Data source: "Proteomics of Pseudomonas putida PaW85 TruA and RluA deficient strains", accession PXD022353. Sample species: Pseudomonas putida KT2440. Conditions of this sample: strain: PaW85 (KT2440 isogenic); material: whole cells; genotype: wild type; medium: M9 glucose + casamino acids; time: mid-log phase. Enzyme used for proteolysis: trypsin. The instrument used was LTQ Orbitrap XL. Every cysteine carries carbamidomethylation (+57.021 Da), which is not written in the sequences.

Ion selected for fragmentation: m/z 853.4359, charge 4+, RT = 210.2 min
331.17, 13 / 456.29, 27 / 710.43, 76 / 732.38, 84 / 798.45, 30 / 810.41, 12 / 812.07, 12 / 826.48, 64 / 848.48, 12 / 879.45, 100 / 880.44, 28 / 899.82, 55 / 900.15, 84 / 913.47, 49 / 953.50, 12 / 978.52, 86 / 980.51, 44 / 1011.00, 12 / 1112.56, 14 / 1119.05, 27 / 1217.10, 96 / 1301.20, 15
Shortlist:
#1 HGAPLQGAFVPVSEN[+0.9840]GALLDTDAHWPLQLAER, 0.85
PTMs: deamidation on N15
Formula: C153H232N42O47
Precursor mass error: +2.6 ppm
Bond coverage: 8 of 31
From protein: TIGR04255 family protein (PP_0018, Q88RW1)
Residues: 212-243
Taxon: Pseudomonas putida
Order not shown by the fragments: H1-G7, P11-V12, S13-E14, G16-W25, P26-R32
Fragment assignments: 331.17 -> b7++ | 732.38 -> b8 | 826.48 -> y7 | 879.45 -> b9 | 953.50 -> y17++ | 978.52 -> b10 | 1011.00 -> y18++ | 1119.05 -> y20++ | 1217.10 -> y22++